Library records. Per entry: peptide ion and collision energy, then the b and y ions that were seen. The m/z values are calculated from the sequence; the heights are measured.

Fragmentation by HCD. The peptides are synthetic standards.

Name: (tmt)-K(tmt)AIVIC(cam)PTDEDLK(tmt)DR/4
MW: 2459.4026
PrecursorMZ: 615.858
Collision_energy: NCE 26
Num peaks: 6
175.12 33 y1
380.75 67 y4++
502.78 67 y6++
728.93 67 b9++
762.77 100 b14+++
850.97 33 b11++

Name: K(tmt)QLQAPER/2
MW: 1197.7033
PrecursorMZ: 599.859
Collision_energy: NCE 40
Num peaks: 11
175.12 100 y1
364.24 5 b4++
399.76 5 b5++
401.21 31 y3
472.25 15 y4
486.32 84 b2
599.41 36 b3
713.39 13 y6
727.47 54 b4
798.50 39 b5
841.45 7 y7

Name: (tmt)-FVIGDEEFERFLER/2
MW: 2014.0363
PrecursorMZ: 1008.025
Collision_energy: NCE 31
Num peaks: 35
175.12 68 y1
304.16 5 y2
377.24 37 b1
417.25 4 y3
476.31 40 b2
563.29 2 y8++
564.31 18 y4
589.39 24 b3
627.81 18 y9++
646.41 7 b4
713.83 3 y11++
720.42 26 y5
726.37 5 b10++
761.44 100 b5
770.38 5 y12++
799.91 2 b11++
819.91 7 y13++
849.46 2 y6
856.45 7 b12++
890.48 18 b6
920.97 48 b13++
996.53 12 y7
1019.52 21 b7
1125.57 13 y8
1166.59 6 b8
1254.61 54 y9
1295.64 18 b9
1369.64 2 y10
1426.66 9 y11
1451.74 5 b10
1539.74 6 y12
1598.81 2 b11
1638.81 4 y13
1711.89 2 b12
1840.93 17 b13

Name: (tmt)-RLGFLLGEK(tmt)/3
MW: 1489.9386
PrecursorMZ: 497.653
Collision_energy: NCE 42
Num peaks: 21
193.64 8 b1++
278.69 9 b3++
352.23 21 b4++
376.28 42 y1
386.27 6 b1
408.77 19 b5++
465.31 8 b6++
493.82 7 b7++
499.36 1 b2
505.32 17 y2
556.38 5 b3
558.34 6 b8++
562.34 100 y3
675.42 44 y4
703.45 17 b4
816.53 11 b5
929.61 3 b6
986.63 3 b7
992.60 1 y7
1105.68 1 y8
1115.68 3 b8

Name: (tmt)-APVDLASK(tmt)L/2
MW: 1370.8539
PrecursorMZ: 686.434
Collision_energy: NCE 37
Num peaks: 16
301.21 100 b1
398.26 4 b2
489.36 9 y2
497.33 5 b3
536.33 4 y8++
576.39 19 y3
612.36 39 b4
620.89 10 b8++
647.43 18 y4
725.44 7 b5
760.51 28 y5
796.48 6 b6
875.54 11 y6
883.51 3 b7
974.61 3 y7
1071.66 42 y8

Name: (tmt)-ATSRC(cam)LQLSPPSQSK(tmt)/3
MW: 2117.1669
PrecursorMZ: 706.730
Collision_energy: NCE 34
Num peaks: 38
296.19 1 y3++
301.21 16 b1
323.20 19 b4++
376.28 38 y1
388.23 24 y5++
402.26 11 b2
403.21 9 b5++
436.76 64 y6++
459.76 10 b6++
463.31 56 y2
489.29 9 b3
523.78 74 b7++
580.33 24 b8++
591.37 29 y3
600.84 3 y9++
623.84 38 b9++
645.39 9 b4
672.37 11 b10++
678.40 56 y4
720.90 2 b11++
764.41 6 b12++
775.45 100 y5
805.42 6 b5
815.45 2 y12++
828.44 4 b13++
858.97 2 y13++
871.96 2 b14++
872.50 85 y6
909.49 5 y14++
918.50 14 b6
959.54 24 y7
1046.56 24 b7
1072.62 6 y8
1159.65 11 b8
1200.68 6 y9
1246.68 28 b9
1527.82 1 b12
1655.87 1 b13

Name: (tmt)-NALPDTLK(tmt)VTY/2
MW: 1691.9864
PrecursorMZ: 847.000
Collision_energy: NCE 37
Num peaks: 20
182.08 1 y1
283.13 1 y2
344.21 44 b1
415.25 100 b2
528.33 87 b3
583.34 1 y8++
625.39 1 b4
656.41 43 b8++
705.94 16 b9++
739.46 19 y4
740.41 29 b5
756.46 16 b10++
841.46 10 b6
852.54 6 y5
953.59 23 y6
954.55 11 b7
1068.61 4 y7
1165.67 53 y8
1278.75 7 y9
1349.79 5 y10

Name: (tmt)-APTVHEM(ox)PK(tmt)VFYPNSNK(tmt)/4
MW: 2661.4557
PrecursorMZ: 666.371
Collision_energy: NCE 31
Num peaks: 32
301.21 4 b1
368.22 35 b5++
376.28 27 y1
394.73 65 y5++
432.74 46 b6++
476.26 12 y6++
489.28 12 b9+++
490.32 19 y2
499.31 8 b3
506.26 42 b7++
522.30 23 b10+++
571.33 58 b11+++
577.35 35 y3
598.38 38 b4
625.68 92 b12+++
643.35 8 y12+++
689.04 8 y13+++
691.39 31 y4
696.04 12 b14+++
733.42 8 b9++
735.44 12 b5
782.95 4 b10++
788.09 4 y16+++
788.45 100 y5
826.48 50 y10++
856.48 15 b11++
900.00 15 y11++
938.02 38 b12++
951.51 19 y6
964.52 12 y12++
1098.58 8 y7
1197.65 4 y8

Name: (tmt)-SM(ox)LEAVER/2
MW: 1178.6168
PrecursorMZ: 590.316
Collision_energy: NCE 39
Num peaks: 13
175.12 100 y1
304.16 5 y2
317.20 15 b1
403.23 2 y3
464.24 5 b2
474.27 29 y4
577.32 4 b3
603.31 5 y5
706.36 6 b4
716.39 5 y6
777.40 9 b5
876.47 3 b6
1005.51 2 b7